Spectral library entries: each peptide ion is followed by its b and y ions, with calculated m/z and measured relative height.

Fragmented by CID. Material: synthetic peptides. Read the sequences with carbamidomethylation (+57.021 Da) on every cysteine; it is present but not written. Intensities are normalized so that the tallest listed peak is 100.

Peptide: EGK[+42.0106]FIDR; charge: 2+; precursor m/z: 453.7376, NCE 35
175.119, 13 y1+
187.071, 7 b2+
275.653, 1 y4++
290.146, 100 y2+
357.177, 10 b3+
360.706, 12 y5++
389.216, 3 y6++
403.230, 58 y3+
504.245, 2 b4+
550.298, 80 y4+
617.329, 3 b5+
720.404, 1 y5+
732.356, 4 b6+
777.425, 2 y6+

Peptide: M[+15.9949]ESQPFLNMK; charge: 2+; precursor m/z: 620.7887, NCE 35
277.085, 19 b2+
278.153, 7 y2+
364.117, 10 b3+
375.204, 7 y6++
392.196, 19 y3+
492.176, 24 b4+
505.280, 12 y4+
589.229, 38 b5+
652.349, 2 y5+
736.297, 5 b6+
749.401, 100 y6+
849.381, 12 b7+
877.460, 14 y7+
963.424, 5 b8+
964.492, 43 y8+
1093.535, 5 y9+
1094.464, 7 b9+

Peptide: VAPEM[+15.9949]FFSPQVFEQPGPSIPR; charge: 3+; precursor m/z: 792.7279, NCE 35
268.166, 1 b3+
272.172, 17 y2+
285.174, 2 y5++
313.685, 3 y6++
362.211, 22 y7++
385.256, 5 y3+
397.208, 3 b4+
426.240, 7 y8++
472.288, 3 y4+
490.762, 2 y9++
544.244, 7 b5+
564.296, 7 y10++
569.341, 16 y5+
613.830, 6 y11++
626.362, 20 y6+
677.859, 20 y12++
691.312, 7 b6+
723.415, 100 y7+
726.386, 36 y13++
769.902, 42 y14++
838.380, 56 b7+
843.436, 8 y15++
851.473, 18 y8+
916.970, 8 y16++
925.412, 30 b8+
980.516, 12 y9+
990.488, 4 y17++
1022.465, 7 b9+
1055.009, 4 y18++
1103.536, 6 y19++
1127.584, 9 y10+
1139.054, 2 y20++
1150.524, 9 b10+
1226.653, 2 y11+
1249.592, 25 b11+
1396.661, 7 b12+
1525.703, 3 b13+
1653.762, 12 b14+

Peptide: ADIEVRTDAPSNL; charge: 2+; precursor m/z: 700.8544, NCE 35
246.145, 3 y2+
300.155, 4 b3+
333.177, 1 y3+
342.687, 1 b6++
429.198, 3 b4+
430.230, 59 y4+
501.267, 10 y5+
528.266, 4 b5+
534.770, 3 b10++
578.286, 3 b11++
607.822, 5 y11++
616.294, 1 y6+
635.307, 26 b12++
684.367, 7 b6+
717.341, 3 y7+
785.415, 4 b7+
873.442, 12 y8+
900.442, 14 b8+
971.479, 100 b9+
972.511, 47 y9+
1068.532, 1 b10+
1101.553, 4 y10+
1155.564, 4 b11+

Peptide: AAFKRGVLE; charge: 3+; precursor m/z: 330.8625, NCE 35
143.081, 22 b2+
148.060, 21 y1+
261.145, 5 y2+
287.171, 1 y5++
287.677, 1 b5++
316.187, 43 b6++
351.219, 15 y6++
365.722, 6 b7++
422.264, 84 b8++
424.753, 100 y7++
460.272, 32 y8++
701.430, 3 y6+